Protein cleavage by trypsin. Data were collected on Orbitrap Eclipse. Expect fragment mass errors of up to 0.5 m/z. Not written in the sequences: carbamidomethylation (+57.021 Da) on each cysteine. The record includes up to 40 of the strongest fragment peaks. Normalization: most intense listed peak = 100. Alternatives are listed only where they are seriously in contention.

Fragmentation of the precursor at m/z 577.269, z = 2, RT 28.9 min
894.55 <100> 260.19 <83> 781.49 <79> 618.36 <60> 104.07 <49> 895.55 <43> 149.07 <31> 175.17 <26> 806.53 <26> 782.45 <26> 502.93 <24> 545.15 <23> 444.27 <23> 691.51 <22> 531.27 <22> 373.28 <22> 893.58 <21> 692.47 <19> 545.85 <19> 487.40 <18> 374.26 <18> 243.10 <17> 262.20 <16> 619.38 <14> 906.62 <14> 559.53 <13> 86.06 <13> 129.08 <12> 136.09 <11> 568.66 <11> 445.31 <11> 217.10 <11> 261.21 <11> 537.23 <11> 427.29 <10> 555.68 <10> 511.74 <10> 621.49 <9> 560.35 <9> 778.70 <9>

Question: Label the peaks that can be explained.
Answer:
* 175.17 = y1
* 444.27 = y4
* 531.27 = y5
* 618.36 = y6
* 781.49 = y7
* 894.55 = y8
* 511.74 = y9++
* 260.19 = b2
* 373.28 = b3
* 427.29 = y4-NH3
* 243.10 = b2-NH3
* 86.06 = Imm-L/I
* 136.09 = Imm-Y
* 619.38 = y6 13C
* 782.45 = y7 13C
* 895.55 = y8 13C

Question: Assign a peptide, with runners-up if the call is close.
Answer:
  MQLYSSPGDR, very strong, 99%

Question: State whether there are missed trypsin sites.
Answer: No site was missed.

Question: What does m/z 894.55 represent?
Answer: m/z 894.55 represents y8, namely the last 8 residues (LYSSPGDR), charge 1+.